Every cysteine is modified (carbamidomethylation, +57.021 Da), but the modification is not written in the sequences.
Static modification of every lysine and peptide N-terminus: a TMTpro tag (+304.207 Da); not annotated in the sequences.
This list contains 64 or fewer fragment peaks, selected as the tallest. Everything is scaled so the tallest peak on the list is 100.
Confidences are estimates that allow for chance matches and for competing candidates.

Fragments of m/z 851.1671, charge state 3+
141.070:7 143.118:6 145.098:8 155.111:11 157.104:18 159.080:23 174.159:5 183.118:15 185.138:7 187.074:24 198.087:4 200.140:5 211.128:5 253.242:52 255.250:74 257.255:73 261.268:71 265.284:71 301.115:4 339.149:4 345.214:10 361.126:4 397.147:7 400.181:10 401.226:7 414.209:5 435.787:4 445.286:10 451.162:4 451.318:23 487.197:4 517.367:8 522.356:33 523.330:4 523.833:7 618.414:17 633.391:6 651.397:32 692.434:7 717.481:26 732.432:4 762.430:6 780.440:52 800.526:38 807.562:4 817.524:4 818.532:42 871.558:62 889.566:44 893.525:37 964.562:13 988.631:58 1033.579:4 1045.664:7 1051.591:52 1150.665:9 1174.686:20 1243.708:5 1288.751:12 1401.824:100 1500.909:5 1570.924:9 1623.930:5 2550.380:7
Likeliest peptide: VLTVTAVGENLVSALEEAK
Confidence: confident, 99%
Calculated mass: 2550.4766 Da; Share of listed intensity explained: 55%; Backbone bonds with an ion: 17 of 18; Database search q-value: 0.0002; Neutral mass: 2550.479 Da; Order taken from the database: V1-L2
Peak assignments:
141.070 7 unassigned
143.118 6 unassigned
145.098 8 unassigned
155.111 11 unassigned
157.104 18 unassigned
159.080 23 unassigned
174.159 5 unassigned
183.118 15 unassigned
185.138 7 unassigned
187.074 24 unassigned
198.087 4 unassigned
200.140 5 unassigned
211.128 5 unassigned
253.242 52 unassigned
255.250 74 unassigned
257.255 73 unassigned
261.268 71 unassigned
265.284 71 unassigned
301.115 4 int(GEN)
339.149 4 unassigned
345.214 10 unassigned
361.126 4 unassigned
397.147 7 unassigned
400.181 10 int(VGEN)
401.226 7 unassigned
414.209 5 unassigned
435.787 4 unassigned
445.286 10 unassigned
451.162 4 unassigned
451.318 23 y1
487.197 4 unassigned
517.367 8 b2
522.356 33 y2
523.330 4 unassigned
523.833 7 unassigned
618.414 17 b3
633.391 6 y3-H2O
651.397 32 y3
692.434 7 unassigned
717.481 26 b4
732.432 4 unassigned
762.430 6 y4-H2O
780.440 52 y4
800.526 38 b5-H2O
807.562 4 unassigned
817.524 4 unassigned
818.532 42 b5
871.558 62 b6-H2O
889.566 44 b6
893.525 37 y5
964.562 13 y6
988.631 58 b7
1033.579 4 y7-H2O
1045.664 7 b8
1051.591 52 y7
1150.665 9 y8
1174.686 20 b9
1243.708 5 unassigned
1288.751 12 b10
1401.824 100 b11
1500.909 5 b12
1570.924 9 unassigned
1623.930 5 unassigned
2550.380 7 unassigned

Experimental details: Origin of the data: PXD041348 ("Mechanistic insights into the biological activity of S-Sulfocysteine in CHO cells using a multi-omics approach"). Sampled organism(s): Cricetulus griseus. Recorded for this sample: run type: fraction series; strain: CHO-K1 GS; material: cells; extract: tryptic peptides, high pH reversed-phase fraction; fraction: fraction 3. Proteins were subjected to digestion with trypsin. Run on timsTOF Pro.